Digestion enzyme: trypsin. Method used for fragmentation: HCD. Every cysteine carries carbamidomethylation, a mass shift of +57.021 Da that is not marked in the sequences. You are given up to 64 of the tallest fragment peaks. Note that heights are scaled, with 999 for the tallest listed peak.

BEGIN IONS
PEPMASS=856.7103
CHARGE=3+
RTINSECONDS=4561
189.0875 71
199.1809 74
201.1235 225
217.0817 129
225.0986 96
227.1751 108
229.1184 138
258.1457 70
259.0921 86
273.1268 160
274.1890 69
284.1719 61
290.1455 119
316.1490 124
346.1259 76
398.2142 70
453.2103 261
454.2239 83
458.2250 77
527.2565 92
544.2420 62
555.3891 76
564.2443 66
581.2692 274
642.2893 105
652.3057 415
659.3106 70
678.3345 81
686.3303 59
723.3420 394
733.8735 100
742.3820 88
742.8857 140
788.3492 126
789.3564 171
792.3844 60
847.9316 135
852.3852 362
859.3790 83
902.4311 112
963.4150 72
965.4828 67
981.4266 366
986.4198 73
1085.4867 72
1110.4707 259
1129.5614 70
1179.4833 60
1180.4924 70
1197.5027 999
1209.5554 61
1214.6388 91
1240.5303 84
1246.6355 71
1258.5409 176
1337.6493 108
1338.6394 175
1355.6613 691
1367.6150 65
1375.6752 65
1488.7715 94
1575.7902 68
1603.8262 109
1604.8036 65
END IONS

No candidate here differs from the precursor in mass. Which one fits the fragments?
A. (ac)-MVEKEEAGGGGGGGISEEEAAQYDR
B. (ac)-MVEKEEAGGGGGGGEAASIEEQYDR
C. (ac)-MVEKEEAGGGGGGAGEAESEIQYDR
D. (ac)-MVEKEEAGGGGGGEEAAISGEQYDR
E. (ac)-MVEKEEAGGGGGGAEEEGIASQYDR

(ac)-MVEKEEAGGGGGGGISEEEAAQYDR, listed as A.

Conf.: firm, 99%
What each peak is: 290.1455 y2 | 453.2103 y3 | 581.2692 y4 | 652.3057 y5 | 723.3420 y6 | 852.3852 y7 | 981.4266 y8 | 1110.4707 y9 | 1197.5027 y10 | 1367.6150 y12 | 273.1268 b2 | 659.3106 b5 | 788.3492 b6 | 859.3790 b7 | 544.2420 b11^2+ | 1258.5409 b14 | 564.2443 y4-17 | 963.4150 y8-18 | 1179.4833 y10-18 | 1240.5303 b14-18 | 189.0875 internal SE-28 | 201.1235 internal IS | 217.0817 internal SE | 229.1184 internal VE | 258.1457 internal EK | 259.0921 internal EE | 346.1259 internal SEE | 458.2250 internal KEEA | 1180.4924 y10-18 M+1